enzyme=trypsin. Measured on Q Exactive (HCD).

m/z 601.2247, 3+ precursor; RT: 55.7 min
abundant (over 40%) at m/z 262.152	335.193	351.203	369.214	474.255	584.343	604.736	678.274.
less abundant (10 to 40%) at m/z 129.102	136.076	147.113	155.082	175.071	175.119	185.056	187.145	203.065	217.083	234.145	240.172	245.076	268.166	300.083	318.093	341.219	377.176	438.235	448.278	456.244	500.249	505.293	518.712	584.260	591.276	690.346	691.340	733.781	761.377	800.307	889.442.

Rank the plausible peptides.
DSDEFGDDDDGEKDSR
Estimated probability: 0.99

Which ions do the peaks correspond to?
175.119,y1
262.152,y2
377.176,y3
691.340,y6
518.712,y9++
604.736,y11++
678.274,y12++
800.307,y14++
203.065,b2
318.093,b3
733.781,y13-H2O++
185.056,b2-H2O
300.083,b3-H2O
175.071,a2